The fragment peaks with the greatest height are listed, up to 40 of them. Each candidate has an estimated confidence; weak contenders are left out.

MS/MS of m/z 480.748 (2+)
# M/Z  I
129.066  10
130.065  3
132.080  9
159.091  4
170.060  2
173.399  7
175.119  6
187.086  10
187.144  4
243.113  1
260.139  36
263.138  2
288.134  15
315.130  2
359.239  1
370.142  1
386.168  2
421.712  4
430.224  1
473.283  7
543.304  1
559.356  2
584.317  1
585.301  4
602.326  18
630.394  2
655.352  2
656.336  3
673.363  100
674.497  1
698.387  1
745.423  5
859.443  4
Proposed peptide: TWAENALR
Confidence: 99%
PTMs: none | Formula: C42H65N13O13 | Matched intensity: 77% | Cleavages seen: 6 of 7 | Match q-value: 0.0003 | Protein match: Lipoprotein signal peptidase (lspA1, A0A0D8FTM1) | Location: 27-34 | Organism: Ferrimicrobium acidiphilum | Measured neutral mass: 959.481 Da
Labelled peaks:
- W immonium, 159.091
- y1+, 175.119
- a2+, 260.139
- b2+, 288.134
- int AEN, 315.130
- y3+, 359.239
- int AENA, 386.168
- y7-NH3++, 421.712
- y7++, 430.224
- y4+, 473.283
- y5-H2O+, 584.317
- y5-NH3+, 585.301
- y5+, 602.326
- y6-H2O+, 655.352
- y6-NH3+, 656.336
- y6+, 673.363
- y7+, 859.443

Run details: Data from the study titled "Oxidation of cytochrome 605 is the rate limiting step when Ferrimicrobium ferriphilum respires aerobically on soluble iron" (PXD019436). The origin of the sample is Ferrimicrobium acidiphilum DSM 19497. Sample details: run type: fraction series; strain: DSM 19497; material: cells; fraction: basic reverse phase fraction 07. The proteins were cleaved with trypsin. Tandem mass spectra were obtained on Orbitrap Fusion by means of HCD fragmentation.